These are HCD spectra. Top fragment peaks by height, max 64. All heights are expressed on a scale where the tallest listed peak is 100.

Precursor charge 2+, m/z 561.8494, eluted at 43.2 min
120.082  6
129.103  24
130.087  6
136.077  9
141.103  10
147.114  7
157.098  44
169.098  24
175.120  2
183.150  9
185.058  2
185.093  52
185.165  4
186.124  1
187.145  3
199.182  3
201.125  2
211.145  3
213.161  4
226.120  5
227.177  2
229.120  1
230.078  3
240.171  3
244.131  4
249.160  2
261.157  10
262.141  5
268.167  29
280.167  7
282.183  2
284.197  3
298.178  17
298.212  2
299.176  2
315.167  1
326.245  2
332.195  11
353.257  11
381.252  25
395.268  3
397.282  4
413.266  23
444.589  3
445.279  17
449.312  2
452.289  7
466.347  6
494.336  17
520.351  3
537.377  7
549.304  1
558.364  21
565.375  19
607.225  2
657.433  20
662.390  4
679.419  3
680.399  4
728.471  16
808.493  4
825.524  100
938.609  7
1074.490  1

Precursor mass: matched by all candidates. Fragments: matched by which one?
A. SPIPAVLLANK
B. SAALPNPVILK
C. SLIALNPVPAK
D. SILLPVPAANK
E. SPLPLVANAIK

Final answer: A, SPIPAVLLANK. Matched b and y fragment ions: 12 for A, 1 for B, 3 for C, 4 for D and 8 for E.

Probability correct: 0.99
Fragment assignments:
  147.114 y1 +K
  261.157 y2 +N
  332.195 y3 +A
  445.279 y4 +L
  558.364 y5 +L
  657.433 y6 +V
  728.471 y7 +A
  825.524 y8 +P
  413.266 y8²⁺
  938.609 y9 +I
  185.093 b2 +SP
  298.178 b3 +I
  129.103 y1-H2O
  130.087 y1-NH3
  244.131 y2-NH3
  315.167 y3-NH3
  808.493 y8-NH3
  280.167 b3-H2O
  157.098 a2
  141.103 int(PA-CO)
  169.098 int(PA)
  183.150 int(PI-CO)
  185.165 int(VL-CO)
  199.182 int(LL-CO)
  211.145 int(PI)
  213.161 int(VL)
  227.177 int(LL)
  268.167 int(PAV)
  282.183 int(IPA)
  284.197 int(AVL)
  298.212 int(LLA)
  299.176 int(LAN)
  326.245 int(VLL)
  381.252 int(IPAV)
  397.282 int(AVLL)
  494.336 int(PAVLL)
  565.375 int(PAVLLA)